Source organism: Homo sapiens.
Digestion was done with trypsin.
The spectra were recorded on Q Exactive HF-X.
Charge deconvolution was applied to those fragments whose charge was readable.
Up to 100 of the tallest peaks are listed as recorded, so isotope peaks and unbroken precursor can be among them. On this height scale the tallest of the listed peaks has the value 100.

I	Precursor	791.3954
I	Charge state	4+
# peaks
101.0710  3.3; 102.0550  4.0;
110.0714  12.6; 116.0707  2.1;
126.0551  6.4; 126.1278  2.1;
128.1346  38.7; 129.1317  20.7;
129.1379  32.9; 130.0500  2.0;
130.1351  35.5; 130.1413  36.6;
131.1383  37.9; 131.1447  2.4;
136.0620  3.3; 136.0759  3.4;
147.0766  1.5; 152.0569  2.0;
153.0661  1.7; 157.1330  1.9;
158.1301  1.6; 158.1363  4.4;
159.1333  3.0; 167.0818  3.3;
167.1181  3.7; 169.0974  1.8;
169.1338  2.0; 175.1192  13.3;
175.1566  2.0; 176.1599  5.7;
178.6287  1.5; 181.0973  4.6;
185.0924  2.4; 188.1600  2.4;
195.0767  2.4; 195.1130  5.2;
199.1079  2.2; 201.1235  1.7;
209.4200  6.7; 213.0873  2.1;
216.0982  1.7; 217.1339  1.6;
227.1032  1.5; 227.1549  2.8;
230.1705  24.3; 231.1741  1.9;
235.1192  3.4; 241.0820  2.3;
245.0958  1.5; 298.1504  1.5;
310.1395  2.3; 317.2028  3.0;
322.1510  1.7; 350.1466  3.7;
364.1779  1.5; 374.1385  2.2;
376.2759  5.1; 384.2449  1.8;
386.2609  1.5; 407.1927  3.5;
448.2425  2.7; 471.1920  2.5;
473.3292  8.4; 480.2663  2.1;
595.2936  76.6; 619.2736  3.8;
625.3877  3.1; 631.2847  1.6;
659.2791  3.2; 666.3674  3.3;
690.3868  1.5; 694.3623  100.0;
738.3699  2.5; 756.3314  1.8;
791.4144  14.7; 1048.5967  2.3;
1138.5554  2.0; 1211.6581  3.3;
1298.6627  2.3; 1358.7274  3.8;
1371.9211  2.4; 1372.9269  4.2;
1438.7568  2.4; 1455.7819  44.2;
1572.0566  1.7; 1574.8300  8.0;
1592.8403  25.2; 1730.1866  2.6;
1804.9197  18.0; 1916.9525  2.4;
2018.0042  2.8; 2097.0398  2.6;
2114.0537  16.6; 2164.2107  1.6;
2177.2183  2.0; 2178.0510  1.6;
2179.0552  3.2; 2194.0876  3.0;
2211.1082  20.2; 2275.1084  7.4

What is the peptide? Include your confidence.
(tmt)-SYDVPPPPM(ox)EPDHPFYSNISK(tmt)DR
Est. probability: 99%

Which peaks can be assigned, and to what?
102.0550 immonium E, 110.0714 immonium H, 126.1278 reporter, 128.1346 reporter, 129.1317 reporter, 129.1379 reporter, 130.1351 reporter, 130.1413 reporter, 131.1383 reporter, 131.1447 reporter, 136.0759 immonium Y, 167.1181 int(PP-CO), 175.1192 y1, 185.0924 int(PD-CO), 195.1130 int(PP), 199.1079 int(EP-CO), 201.1235 int(IS), 213.0873 int(PD), 227.1032 int(EP), 230.1705 cleaved tag, 231.1741 cleaved tag iso1, 235.1192 int(HP), 245.0958 int(PM(ox)), 317.2028 b1, 350.1466 int(PDH), 374.1385 int(PM(ox)E), 471.1920 int(PPM(ox)E), 480.2663 b2, 595.2936 b3, 666.3674 a4, 694.3623 b4, 1048.5967 y7, 1211.6581 y8, 1358.7274 y9, 1438.7568 y10-NH3, 1455.7819 y10, 1574.8300 y11-H2O, 1592.8403 y11, 1804.9197 y13, 1916.9525 y14-NH3, 2114.0537 y16-CH4SO, 2178.0510 y16, 2179.0552 y16 iso1, 2211.1082 y17-CH4SO, 2275.1084 y17

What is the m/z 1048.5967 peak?
You are looking at y7 at m/z 1048.5967, which corresponds to the last 7 residues (SNISKDR), charge 1+.

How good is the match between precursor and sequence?
Theoretical m/z 791.3956; mass error -0.3 ppm.